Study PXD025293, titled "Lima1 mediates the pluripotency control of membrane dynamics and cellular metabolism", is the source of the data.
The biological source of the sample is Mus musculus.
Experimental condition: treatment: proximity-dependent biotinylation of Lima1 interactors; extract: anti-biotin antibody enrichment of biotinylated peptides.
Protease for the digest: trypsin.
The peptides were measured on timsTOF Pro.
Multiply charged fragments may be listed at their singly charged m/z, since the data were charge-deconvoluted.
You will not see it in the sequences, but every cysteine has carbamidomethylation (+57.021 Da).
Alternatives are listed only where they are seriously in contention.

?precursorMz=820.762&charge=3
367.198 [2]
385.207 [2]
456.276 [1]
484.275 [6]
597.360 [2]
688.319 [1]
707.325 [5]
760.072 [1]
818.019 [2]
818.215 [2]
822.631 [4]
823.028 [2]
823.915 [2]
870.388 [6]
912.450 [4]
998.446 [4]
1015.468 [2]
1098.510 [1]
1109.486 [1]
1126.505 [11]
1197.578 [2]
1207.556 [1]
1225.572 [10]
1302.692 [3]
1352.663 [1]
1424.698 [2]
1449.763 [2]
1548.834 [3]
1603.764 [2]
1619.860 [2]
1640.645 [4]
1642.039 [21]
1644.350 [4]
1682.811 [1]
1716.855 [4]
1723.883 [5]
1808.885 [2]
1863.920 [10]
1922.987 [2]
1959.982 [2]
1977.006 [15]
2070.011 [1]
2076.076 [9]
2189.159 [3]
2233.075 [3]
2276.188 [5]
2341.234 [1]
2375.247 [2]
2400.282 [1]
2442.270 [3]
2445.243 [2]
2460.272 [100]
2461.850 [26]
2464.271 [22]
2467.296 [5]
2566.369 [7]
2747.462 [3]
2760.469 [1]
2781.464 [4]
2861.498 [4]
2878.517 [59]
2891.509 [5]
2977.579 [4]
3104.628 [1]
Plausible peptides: {"SPSLVLFLNHGHFVAQTEGPGPR": 0.99}
PTMs: none; Molecular formula: C112H170N32O31; Share of listed intensity explained: 41%; Bonds covered: 12 of 22; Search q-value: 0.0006; Observed mass: 2459.264 Da; Residues the ladder does not order: S1-P2, N9-H10, G11-H12, Q16-R23
Matched peaks: 367.198 (b4-H2O), 385.207 (b4), 484.275 (b5), 597.360 (b6), 912.450 (y9), 1302.692 (b12), 1352.663 (y13), 1449.763 (b13), 1548.834 (b14), 1603.764 (y15), 1619.860 (b15), 1716.855 (y16), 1863.920 (y17), 1977.006 (y18), 2076.076 (y19), 2189.159 (y20), 2276.188 (y21), 2460.272 (precursor)